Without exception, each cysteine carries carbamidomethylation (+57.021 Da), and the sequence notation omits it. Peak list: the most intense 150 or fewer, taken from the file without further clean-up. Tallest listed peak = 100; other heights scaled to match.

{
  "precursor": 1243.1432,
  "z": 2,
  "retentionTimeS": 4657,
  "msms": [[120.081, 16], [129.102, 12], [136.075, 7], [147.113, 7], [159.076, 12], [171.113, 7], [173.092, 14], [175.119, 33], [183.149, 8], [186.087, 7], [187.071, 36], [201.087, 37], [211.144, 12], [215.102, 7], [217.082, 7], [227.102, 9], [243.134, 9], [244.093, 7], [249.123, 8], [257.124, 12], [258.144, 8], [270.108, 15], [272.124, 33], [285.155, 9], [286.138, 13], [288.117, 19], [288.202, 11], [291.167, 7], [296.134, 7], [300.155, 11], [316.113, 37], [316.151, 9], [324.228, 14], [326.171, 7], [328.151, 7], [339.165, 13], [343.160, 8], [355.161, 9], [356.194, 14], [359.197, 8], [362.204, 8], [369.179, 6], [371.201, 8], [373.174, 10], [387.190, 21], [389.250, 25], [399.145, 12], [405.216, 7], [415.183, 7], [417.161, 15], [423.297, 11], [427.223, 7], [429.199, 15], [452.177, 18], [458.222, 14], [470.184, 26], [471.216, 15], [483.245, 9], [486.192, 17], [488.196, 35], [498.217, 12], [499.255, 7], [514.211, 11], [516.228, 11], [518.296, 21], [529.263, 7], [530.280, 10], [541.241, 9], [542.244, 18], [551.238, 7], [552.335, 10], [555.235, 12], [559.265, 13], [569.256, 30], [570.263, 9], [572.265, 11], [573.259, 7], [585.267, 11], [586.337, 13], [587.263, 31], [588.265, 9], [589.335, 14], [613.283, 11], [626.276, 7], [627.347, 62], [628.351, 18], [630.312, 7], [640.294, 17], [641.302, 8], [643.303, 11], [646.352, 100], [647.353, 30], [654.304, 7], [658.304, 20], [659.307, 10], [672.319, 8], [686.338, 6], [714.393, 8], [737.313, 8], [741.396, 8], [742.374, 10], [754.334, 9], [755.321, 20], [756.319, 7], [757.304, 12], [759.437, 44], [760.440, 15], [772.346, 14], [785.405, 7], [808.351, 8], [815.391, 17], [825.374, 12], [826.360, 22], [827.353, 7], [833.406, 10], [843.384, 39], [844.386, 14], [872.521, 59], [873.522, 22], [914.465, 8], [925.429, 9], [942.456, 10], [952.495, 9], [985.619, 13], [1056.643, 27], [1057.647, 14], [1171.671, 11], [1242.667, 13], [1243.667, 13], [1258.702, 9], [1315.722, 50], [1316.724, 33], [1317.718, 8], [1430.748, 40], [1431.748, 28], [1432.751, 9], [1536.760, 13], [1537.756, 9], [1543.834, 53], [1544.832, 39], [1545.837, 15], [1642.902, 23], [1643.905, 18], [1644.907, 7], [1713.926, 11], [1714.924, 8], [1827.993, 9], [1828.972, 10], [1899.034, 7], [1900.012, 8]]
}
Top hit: AEATDVANAVLDGSDAILLGAETLR (secure, 99%)
Mass error: +0.4 ppm
Share of listed intensity explained: 64%
Backbone bonds with an ion: 22 of 24
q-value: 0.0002
Neutral mass: 2484.272 Da
Residues whose order the peaks leave open: A1-E2, A16-I17
Ions assigned: int. DA-CO (159.08); int. VA (171.11); a2 (173.09); y1 (175.12); int. AN (186.09); int. DA (187.07); b2 (201.09); int. DV (215.10); int. TD (217.08); int. ANA (257.12); int. ATD-H2O (270.11); b3 (272.12); int. VAN (285.16); int. DVA (286.14); int. ATD (288.12); y2 (288.20); int. DAI (300.16); int. TDV (316.15); b4-H2O (355.16); int. VANA (356.19); b4 (373.17); int. ATDV (387.19); y3 (389.25); int. EATD (417.16); b5-H2O (470.18); b5 (488.20); y4 (518.30); b6-H2O (569.26); b6-H2O isotope (570.26); b6 (587.26); b6 isotope (588.27); y5 (589.34); a7 (630.31); b7-H2O (640.29); b7-H2O isotope (641.30); y6 (646.35); y6 isotope (647.35); b7 (658.30); b7 isotope (659.31); b8-H2O (754.33); b8-NH3 (755.32); b8-NH3 isotope (756.32); y7 (759.44); y7 isotope (760.44); b8 (772.35); a9 (815.39); b9-H2O (825.37); b9-NH3 (826.36); b9 (843.38); b9 isotope (844.39); y8 (872.52); y8 isotope (873.52); b10-NH3 (925.43); b10 (942.46); y10 (1056.64); y10 isotope (1057.65); y11 (1171.67); y12 (1258.70); y13 (1315.72); y13 isotope (1316.72); y13 2nd isotope (1317.72); y14 (1430.75); y14 isotope (1431.75); y14 2nd isotope (1432.75); y15 (1543.83); y15 isotope (1544.83); y15 2nd isotope (1545.84); y16 (1642.90); y16 isotope (1643.91); y16 2nd isotope (1644.91); y17 (1713.93); y17 isotope (1714.92); y18 (1827.99); y19 (1899.03)

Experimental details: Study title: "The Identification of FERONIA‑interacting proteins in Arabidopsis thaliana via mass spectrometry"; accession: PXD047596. The sample originates from Arabidopsis thaliana. Digestion of the proteins employed trypsin. Acquisition details: instrument Q Exactive HF-X, fragmentation HCD.